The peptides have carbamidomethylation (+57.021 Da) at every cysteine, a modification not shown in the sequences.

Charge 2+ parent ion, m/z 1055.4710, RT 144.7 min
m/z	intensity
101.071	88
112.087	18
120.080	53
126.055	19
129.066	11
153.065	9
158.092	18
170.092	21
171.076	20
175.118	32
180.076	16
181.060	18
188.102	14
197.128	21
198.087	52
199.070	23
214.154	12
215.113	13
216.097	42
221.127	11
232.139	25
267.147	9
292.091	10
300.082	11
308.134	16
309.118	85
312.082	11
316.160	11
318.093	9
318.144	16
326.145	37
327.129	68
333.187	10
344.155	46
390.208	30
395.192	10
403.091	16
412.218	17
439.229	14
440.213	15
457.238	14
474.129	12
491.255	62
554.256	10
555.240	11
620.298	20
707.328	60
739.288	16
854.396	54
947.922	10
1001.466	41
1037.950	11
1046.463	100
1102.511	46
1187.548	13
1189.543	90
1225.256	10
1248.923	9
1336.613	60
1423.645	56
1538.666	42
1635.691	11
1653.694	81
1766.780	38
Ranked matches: {"QSQIDDSFSTFFSETGTGR": "99%"}
Modified residues: none
Elemental formula: C90H132N24O35
Error: -0.6 ppm
Explained intensity: 77%
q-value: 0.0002
From protein: Tubulin alpha chain (Bm2748, A0A4E9EU60)
Protein positions: 41-59
Taxon: Brugia malayi
Observed mass: 2108.927 Da
Residues the ladder does not order: Q1-S2
Annotated peaks:
101.071	88	a1
112.087	18	immonium R-NH3
120.080	53	immonium F
126.055	19	?
129.066	11	?
153.065	9	?
158.092	18	y1-NH3
170.092	21	?
171.076	20	?
175.118	32	y1
180.076	16	?
181.060	18	?
188.102	14	a2
197.128	21	?
198.087	52	b2-H2O
199.070	23	b2-NH3
214.154	12	?
215.113	13	y2-NH3
216.097	42	b2
221.127	11	?
232.139	25	y2
267.147	9	?
292.091	10	?
300.082	11	DDS-H2O internal
308.134	16	?
309.118	85	?
312.082	11	?
316.160	11	a3
318.093	9	DDS internal
318.144	16	?
326.145	37	b3-H2O
327.129	68	b3-NH3
333.187	10	y3
344.155	46	b3
390.208	30	y4
395.192	10	?
403.091	16	?
412.218	17	?
439.229	14	b4-H2O
440.213	15	b4-NH3
457.238	14	b4
474.129	12	?
491.255	62	y5
554.256	10	b5-H2O
555.240	11	b5-NH3
620.298	20	y6
707.328	60	y7
739.288	16	?
854.396	54	y8
947.922	10	y17 2+
1001.466	41	y9
1037.950	11	?
1046.463	100	p-H2O 2+
1102.511	46	y10
1187.548	13	?
1189.543	90	y11
1225.256	10	?
1248.923	9	?
1336.613	60	y12
1423.645	56	y13
1538.666	42	y14
1635.691	11	y15-H2O
1653.694	81	y15
1766.780	38	y16

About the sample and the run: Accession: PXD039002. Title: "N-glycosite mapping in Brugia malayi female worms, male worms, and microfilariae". This sample is of Brugia malayi origin. Sample details: material: whole worms; time: adult male; treatment: PNGase F deglycosylation in 18O water; extract: total tryptic peptides (no enrichment). Protein cleavage by trypsin. Measurements were performed with Q Exactive as the instrument.